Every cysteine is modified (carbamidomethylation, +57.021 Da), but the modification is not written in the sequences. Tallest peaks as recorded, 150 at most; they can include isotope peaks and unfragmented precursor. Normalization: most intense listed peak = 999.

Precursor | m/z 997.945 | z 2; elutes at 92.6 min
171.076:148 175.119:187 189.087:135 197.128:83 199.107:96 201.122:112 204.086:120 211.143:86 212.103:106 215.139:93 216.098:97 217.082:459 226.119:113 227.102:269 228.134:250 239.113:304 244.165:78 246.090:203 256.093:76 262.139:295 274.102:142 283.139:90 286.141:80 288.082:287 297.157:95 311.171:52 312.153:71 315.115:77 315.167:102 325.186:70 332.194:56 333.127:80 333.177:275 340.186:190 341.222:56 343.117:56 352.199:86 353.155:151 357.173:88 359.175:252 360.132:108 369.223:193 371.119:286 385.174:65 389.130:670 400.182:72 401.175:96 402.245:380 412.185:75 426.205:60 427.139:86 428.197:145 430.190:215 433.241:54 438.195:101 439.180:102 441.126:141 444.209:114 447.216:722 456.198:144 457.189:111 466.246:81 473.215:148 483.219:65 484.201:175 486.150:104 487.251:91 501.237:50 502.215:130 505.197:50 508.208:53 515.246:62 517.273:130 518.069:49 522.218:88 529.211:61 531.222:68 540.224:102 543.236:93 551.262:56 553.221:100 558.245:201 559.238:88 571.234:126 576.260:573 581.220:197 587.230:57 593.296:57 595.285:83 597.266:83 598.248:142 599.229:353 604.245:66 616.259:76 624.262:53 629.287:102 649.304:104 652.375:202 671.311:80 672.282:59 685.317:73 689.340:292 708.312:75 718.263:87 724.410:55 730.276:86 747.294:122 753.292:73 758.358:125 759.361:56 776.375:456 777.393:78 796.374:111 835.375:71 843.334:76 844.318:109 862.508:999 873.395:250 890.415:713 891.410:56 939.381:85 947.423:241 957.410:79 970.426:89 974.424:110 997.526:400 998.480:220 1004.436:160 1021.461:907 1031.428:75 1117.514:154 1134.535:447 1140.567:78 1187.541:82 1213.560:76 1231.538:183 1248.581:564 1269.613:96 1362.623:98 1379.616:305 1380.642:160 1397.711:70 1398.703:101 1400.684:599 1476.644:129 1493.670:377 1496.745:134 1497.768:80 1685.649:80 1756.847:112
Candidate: TDGDLNMNLMNSLENADK (confident)
Monoisotopic mass: 1993.8721 Da | Bond coverage: 16 of 17 | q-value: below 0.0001 | Observed mass: 1993.875 Da | Residues whose order the peaks leave open: D17-K18
Fragment annotation: 262.139 is y2, 333.177 is y3, 447.216 is y4, 576.260 is y5, 689.340 is y6, 776.375 is y7, 890.415 is y8, 1021.461 is y9, 1134.535 is y10, 1248.581 is y11, 1379.616 is y12, 1493.670 is y13, 947.423 is y17++, 217.082 is b2, 274.102 is b3, 389.130 is b4, 502.215 is b5, 616.259 is b6, 747.294 is b7, 974.424 is b9, 315.167 is y3-H2O, 430.190 is y4-NH3, 558.245 is y5-H2O, 559.238 is y5-NH3, 758.358 is y7-H2O, 873.395 is y8-NH3, 1004.436 is y9-NH3, 1117.514 is y10-NH3, 1231.538 is y11-NH3, 1362.623 is y12-NH3, 1476.644 is y13-NH3, 256.093 is b3-H2O, 371.119 is b4-H2O, 484.201 is b5-H2O, 598.248 is b6-H2O, 599.229 is b6-NH3, 730.276 is b7-NH3, 843.334 is b8-H2O, 844.318 is b8-NH3, 957.410 is b9-NH3, 189.087 is a2, 201.122 is int. SL, 228.134 is int. LN, 246.090 is int. NM, 286.141 is int. GDL, 288.082 is int. DGD, 357.173 is int. LEN, 359.175 is int. LNM, 360.132 is int. NMN, 400.182 is int. GDLN, 444.209 is int. NSLE, 473.215 is int. LNMN, 759.361 is y7-H2O 13C

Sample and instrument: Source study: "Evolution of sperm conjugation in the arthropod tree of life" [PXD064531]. Protease: trypsin. Data were collected on Orbitrap Fusion Lumos.